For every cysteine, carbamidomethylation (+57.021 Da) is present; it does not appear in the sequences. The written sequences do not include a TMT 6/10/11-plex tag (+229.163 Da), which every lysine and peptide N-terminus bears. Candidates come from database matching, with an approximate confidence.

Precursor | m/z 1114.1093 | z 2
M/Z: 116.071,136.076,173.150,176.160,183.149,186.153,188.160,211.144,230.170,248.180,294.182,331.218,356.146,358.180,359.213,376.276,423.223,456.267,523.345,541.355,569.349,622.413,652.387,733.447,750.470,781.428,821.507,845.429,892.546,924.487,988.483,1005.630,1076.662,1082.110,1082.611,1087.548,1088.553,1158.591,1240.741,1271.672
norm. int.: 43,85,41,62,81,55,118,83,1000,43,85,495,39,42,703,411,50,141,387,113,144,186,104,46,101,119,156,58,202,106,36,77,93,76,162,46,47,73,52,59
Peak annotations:
376.28	y1
523.35	y2
622.41	y3
750.47	y4
821.51	y5
892.55	y6
1005.63	y7
1076.66	y8
359.21	b1
456.27	b2
569.35	b3
845.43	b5
988.48	b6
733.45	y4-NH3
652.39	b4-CH4SO
781.43	b5-CH4SO
924.49	b6-CH4SO
1087.55	b7-CH4SO
1158.59	b8-CH4SO
1271.67	b9-CH4SO
331.22	a1
541.36	a3
1082.11	p-CH4SO++
183.15	int. PL-CO
211.14	int. PL
358.18	int. PLM[+15.9949]
136.08	imm Y
230.17	cleaved tag
1082.61	p-CH4SO++ iso1
1088.55	b7-CH4SO iso1
Leading candidate: EPLM[+15.9949]EE[+14.0157]YAIAAQVFK
Certainty: good
Modified residues: oxidation on M4 and methylation on E6
Molecular formula: C97[13C]8H165N19[15N]2O29S
Theoretical neutral mass: 2226.2012 Da
Mass error: +1.3 ppm
Matched intensity: 90%
Backbone bonds with an ion: 13 of 14
Taxon: Mus musculus
Measured neutral mass: 2226.204 Da

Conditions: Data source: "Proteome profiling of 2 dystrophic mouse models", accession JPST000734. Sample from Mus musculus. Experimental condition: strain: C57BL/6 background; material: tibialis anterior muscle; health: mixed: healthy and Duchenne muscular dystrophy models; time: 16 weeks of age; multiplexed genotypes: wild type, mdx, mdx52 (3 mice each); fraction: IEF fraction 48. Proteins were proteolysed with trypsin. How were the spectra acquired? On Q Exactive, using HCD.